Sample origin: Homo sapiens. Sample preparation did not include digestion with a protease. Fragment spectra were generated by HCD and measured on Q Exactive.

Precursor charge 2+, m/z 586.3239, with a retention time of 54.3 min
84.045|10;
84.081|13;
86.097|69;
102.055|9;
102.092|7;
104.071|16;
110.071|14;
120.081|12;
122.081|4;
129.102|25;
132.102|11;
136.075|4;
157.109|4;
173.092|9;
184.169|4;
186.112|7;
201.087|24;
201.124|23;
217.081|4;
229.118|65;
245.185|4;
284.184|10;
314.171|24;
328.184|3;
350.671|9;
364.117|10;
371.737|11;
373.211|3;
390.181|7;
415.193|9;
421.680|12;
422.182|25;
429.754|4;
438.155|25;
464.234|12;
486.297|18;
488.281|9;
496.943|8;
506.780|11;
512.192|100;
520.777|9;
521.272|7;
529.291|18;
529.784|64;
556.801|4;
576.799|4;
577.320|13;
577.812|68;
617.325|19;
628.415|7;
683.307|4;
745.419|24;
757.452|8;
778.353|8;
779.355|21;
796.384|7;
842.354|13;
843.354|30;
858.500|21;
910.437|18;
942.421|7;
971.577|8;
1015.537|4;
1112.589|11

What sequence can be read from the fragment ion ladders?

From precursor m/z 586.3239 and charge 2+, the neutral mass comes to 1170.633 Da.

y ladder as read from the C-terminus, with water plus a proton (19.018) as the base:
y1 132.102: +113.084 = L/I
y2 245.185: +113.083 = L/I
y 628.415: +383.230 = a gap, not read here
y 757.452: +129.037 = E
y 1015.537: +258.085 = a gap consistent with E + E
Spacing between the final y ion and MH+: 156.10 = R

Partial sequence: R[258.085]E[383.230]LL. Any L could be I.

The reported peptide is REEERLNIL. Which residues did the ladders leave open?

EE weighs 258.085, for the gap of 258.085.
RLN weighs 383.228, for the gap of 383.230.
Whole peptide: calculated 1170.636 Da, measured 1170.633.

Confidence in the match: almost certain, 99%
What each peak is:
m/z 132.10: y1
m/z 245.19: y2
m/z 628.42: y5
m/z 757.45: y6
m/z 1015.54: y8
m/z 415.19: b3
m/z 350.67: b5^2
m/z 464.23: b7^2
m/z 520.78: b8^2
m/z 683.31: b5-NH3
m/z 910.44: b7-NH3
m/z 577.32: prec-H2O^2
m/z 577.81: prec-NH3^2
m/z 84.05: imm E-H2O
m/z 86.10: imm L/I
m/z 102.06: imm E